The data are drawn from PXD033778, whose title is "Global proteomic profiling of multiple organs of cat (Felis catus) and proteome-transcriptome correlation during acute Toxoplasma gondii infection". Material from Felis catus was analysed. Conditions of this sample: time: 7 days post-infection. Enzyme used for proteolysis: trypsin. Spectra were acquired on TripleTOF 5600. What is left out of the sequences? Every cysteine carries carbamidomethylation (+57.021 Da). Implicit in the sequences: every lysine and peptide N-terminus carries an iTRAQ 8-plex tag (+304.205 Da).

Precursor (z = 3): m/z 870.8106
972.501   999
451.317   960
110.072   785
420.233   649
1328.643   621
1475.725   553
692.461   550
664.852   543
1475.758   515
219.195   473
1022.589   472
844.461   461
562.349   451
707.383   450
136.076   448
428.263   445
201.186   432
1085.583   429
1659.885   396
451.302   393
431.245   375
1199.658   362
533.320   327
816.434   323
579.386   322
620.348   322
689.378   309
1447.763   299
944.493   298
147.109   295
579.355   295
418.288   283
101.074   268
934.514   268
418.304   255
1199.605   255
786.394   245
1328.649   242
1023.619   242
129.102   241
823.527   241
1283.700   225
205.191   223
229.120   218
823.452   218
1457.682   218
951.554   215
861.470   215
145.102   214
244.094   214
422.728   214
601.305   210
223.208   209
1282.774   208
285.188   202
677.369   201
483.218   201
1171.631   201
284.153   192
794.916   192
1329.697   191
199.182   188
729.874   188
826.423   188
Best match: DLSSHQLNEFLAQMLQK, 0.99
Elemental formula: C101[13C]14H188N30[15N]2O34S
Precursor mass error: +0.1 ppm
Explained intensity: 50%
From protein: Leukotriene A(4) hydrolase (LTA4H, A0ABI7XWI5)
Residues: 502-518
Measured neutral mass: 2609.410 Da
Stretches of unproven order: N8-E9, Q13-M14
Fragment matches:
| m/z | ion |
|---|---|
| 110.072 | immonium H |
| 244.094 | int. NE |
| 420.233 | b1 |
| 422.728 | b5^2 |
| 451.317 | y1 |
| 533.320 | b2 |
| 562.349 | y2-17 |
| 579.386 | y2 |
| 620.348 | b3 |
| 664.852 | b9^2 |
| 689.378 | b4-18 |
| 692.461 | y3 |
| 707.383 | b4 |
| 729.874 | b10-17^2 |
| 786.394 | b11-17^2 |
| 794.916 | b11^2 |
| 826.423 | b5-18 |
| 844.461 | b5 |
| 951.554 | y5 |
| 972.501 | b6 |
| 1022.589 | y6 |
| 1085.583 | b7 |
| 1282.774 | y8 |
| 1328.649 | b9 |
| 1475.758 | b10 |
| 1659.885 | b12 |